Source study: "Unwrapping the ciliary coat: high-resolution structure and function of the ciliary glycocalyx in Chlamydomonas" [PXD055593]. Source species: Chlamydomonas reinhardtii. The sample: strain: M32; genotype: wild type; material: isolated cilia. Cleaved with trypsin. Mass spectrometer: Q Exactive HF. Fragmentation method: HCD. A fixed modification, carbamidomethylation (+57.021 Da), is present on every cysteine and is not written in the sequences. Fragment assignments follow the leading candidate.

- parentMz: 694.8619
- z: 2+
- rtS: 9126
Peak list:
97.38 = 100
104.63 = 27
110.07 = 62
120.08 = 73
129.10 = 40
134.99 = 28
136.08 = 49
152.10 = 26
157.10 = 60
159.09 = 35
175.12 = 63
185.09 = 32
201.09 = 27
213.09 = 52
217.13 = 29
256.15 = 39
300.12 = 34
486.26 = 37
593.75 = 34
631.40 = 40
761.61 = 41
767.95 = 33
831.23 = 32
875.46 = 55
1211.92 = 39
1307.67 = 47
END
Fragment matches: 175.12: y1 | 631.40: y5 | 875.46: y7 | 185.09: b2 | 300.12: b3 | 486.26: y8-NH3^2+ | 157.10: a2
Proposed peptide: SPDTLEDVLMLR
Est. probability: 80%
Lower-ranked matches: something unlisted (prob. 20%)
Observed mass: 1387.709 Da